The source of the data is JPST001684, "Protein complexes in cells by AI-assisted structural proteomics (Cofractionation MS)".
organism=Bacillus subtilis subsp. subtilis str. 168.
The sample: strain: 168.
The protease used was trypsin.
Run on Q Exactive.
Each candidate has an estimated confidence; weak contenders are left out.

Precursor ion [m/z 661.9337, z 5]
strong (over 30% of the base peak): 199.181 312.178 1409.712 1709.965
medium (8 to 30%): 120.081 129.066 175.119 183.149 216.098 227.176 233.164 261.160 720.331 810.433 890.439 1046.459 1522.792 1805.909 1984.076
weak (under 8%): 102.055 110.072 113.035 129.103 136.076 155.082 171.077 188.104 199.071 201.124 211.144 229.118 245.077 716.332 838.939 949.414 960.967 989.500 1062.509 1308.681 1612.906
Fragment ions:
102.055,imm(E)
110.072,imm(H)
129.066,GA internal
136.076,imm(Y)
155.082,GP internal
175.119,y1
183.149,PI-CO internal
188.104,TN-CO internal
199.181,a2
201.124,VT internal
211.144,PI internal
216.098,TN internal
227.176,b2
229.118,DL internal
245.077,DE internal
312.178,y2
810.433,y13(2+)
838.939,y14(2+)
960.967,y16(2+)
1409.712,y11
1522.792,y12
1805.909,y15
Best hit: LIGATSHYVTNDLDEGPIIEQDIERVDHR (90%)
Modifications: none; Intensity explained: 58%; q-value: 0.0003; Protein match: Formyltetrahydrofolate deformylase (purU, O34990); Protein's organism: Bacillus subtilis; Precursor neutral mass: 3304.632 Da